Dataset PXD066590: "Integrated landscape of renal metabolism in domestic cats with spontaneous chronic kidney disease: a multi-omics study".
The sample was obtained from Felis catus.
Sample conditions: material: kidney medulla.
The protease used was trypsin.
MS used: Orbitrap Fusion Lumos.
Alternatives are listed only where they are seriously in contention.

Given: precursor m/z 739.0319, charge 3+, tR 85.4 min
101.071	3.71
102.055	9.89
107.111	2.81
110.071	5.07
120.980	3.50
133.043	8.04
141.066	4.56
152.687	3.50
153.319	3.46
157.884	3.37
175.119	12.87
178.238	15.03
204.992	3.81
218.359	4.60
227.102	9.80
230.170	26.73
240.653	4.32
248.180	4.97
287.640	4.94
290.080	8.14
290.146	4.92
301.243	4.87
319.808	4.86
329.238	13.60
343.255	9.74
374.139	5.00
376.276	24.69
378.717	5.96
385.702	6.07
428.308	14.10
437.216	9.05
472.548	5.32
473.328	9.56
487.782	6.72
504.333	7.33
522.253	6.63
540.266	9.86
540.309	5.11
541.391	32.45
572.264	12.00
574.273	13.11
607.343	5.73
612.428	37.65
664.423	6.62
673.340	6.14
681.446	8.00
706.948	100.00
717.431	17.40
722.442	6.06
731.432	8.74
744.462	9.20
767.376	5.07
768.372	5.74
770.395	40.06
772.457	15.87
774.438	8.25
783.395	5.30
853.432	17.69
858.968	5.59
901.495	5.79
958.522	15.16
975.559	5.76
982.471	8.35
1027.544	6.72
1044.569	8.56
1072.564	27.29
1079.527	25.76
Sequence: (tmt)-VVIAC(cam)EGNPEM(ox)PVHFDR
Est. probability: 99%
Other candidates: none found
Elemental formula: C93[13C]4H152N25[15N]O29S2 | Mass error: -1.2 ppm | Matched intensity: 53% | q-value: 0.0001 | Protein: Ribonuclease 4 (RNASE4, A0ABI7XWQ2) | Position in protein: 129-145 | Neutral mass: 2214.074 Da | Order taken from the database: P9-M11
Fragment assignments: Imm-E = 102.055, Imm-H = 110.071, Imm-C(cam) = 133.043, y1 = 175.119, intact tag = 230.170, y4²⁺ = 287.640, y2 = 290.146, a1 = 301.243, b1 = 329.238, int PEM(ox) = 374.139, y6²⁺ = 385.702, b2 = 428.308, y3 = 437.216, y9-CH4SO²⁺ = 540.266, b3 = 541.391, y9²⁺ = 572.264, y4 = 574.273, b4 = 612.428, y5 = 673.340, a5 = 744.462, y6 = 770.395, b5 = 772.457, y7-CH4SO = 853.432, b6 = 901.495, b7 = 958.522, y8-CH4SO = 982.471, a8 = 1044.569, b8 = 1072.564, y9-CH4SO = 1079.527